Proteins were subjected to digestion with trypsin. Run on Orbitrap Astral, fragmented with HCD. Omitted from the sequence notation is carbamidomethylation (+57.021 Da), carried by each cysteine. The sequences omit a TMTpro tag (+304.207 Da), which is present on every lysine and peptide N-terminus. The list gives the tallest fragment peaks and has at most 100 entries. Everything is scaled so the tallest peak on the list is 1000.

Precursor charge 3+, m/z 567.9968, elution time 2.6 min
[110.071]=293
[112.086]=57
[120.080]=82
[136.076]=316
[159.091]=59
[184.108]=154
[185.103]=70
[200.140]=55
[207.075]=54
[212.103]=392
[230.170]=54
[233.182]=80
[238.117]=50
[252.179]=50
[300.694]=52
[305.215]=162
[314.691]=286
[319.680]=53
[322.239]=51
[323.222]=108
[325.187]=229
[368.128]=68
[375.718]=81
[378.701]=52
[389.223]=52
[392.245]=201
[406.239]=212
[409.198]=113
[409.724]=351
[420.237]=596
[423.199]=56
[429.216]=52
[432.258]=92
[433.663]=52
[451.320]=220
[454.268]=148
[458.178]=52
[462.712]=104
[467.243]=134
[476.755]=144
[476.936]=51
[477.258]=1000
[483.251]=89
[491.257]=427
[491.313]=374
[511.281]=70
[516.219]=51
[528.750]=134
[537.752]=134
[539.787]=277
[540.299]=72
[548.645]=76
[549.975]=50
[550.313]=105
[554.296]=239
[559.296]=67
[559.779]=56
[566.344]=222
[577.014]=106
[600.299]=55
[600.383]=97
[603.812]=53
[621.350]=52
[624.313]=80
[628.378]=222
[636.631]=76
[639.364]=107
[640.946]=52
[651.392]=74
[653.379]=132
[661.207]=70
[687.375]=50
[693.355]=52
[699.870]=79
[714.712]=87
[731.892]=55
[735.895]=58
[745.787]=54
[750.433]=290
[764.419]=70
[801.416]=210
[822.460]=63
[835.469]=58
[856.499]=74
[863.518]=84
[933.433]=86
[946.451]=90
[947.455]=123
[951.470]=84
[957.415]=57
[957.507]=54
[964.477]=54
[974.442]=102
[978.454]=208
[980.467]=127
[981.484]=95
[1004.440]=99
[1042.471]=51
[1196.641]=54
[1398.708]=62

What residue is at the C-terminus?
K = lysine.

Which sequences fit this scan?
  SVHPNLPSDK (prob. 99%)

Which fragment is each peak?
420.237,b5^2+
491.313,b2
110.071,immonium H
750.433,y4
314.691,b3^2+
325.187,internal-PNL
566.344,y2
628.378,b3
451.320,y1
392.245,b1
305.215,tag ion
653.379,y3
600.383,a3
432.258,y5^2+
863.518,y5
375.718,y4^2+

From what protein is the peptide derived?
Sorbin and SH3 domain-containing protein 1 (SORBS1, Q9BX66), residues 136 to 145.